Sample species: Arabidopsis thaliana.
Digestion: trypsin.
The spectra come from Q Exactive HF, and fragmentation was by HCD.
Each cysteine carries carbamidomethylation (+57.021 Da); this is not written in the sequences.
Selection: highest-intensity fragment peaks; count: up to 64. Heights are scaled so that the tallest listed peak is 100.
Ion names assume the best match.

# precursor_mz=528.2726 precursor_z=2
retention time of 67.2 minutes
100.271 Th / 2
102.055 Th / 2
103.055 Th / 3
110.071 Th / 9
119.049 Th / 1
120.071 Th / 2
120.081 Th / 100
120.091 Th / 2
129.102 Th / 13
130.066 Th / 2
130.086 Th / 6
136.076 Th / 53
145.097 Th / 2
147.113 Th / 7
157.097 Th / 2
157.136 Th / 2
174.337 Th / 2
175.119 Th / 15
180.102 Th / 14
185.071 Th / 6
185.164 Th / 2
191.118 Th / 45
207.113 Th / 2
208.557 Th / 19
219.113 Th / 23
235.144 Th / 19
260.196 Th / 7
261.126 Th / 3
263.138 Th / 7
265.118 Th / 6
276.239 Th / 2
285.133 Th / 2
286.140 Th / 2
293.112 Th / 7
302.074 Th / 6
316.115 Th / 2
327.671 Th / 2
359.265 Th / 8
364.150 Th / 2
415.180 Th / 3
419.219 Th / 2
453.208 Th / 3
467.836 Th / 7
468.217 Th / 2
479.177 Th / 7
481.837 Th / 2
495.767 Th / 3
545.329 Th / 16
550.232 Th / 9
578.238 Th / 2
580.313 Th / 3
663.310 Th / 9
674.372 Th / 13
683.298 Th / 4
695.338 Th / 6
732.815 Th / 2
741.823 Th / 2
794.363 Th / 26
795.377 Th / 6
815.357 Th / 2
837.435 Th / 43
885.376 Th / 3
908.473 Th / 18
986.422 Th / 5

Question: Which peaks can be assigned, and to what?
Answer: {"147.113": "y1 +K", "260.196": "y2 +L", "359.265": "y3 +V", "545.329": "y5 +AD", "674.372": "y6 +E", "837.435": "y7 +Y", "419.219": "y7^2", "908.473": "y8 +A", "219.113": "b2 +FA", "129.102": "y1-H2O", "130.086": "y1-NH3", "191.118": "a2", "265.118": "internal YE-CO", "286.140": "internal ADV", "293.112": "internal YE", "316.115": "internal EAD", "364.150": "internal AYE", "415.180": "internal EADV", "479.177": "internal YEAD", "102.055": "immonium E", "120.081": "immonium F", "136.076": "immonium Y"}

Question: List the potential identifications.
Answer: FAYEADVLK
Conf.: firm

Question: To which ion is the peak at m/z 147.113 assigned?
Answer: The peak at m/z 147.113 is the ion y1, which here means the last residue (K), charge 1+.

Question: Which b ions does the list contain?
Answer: b2.

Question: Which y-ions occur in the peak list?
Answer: y1, y2, y3, y5, y6, y7 and y8.

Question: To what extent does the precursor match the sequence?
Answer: The calculated m/z equals 528.2740; accordingly, the error equals -2.7 ppm.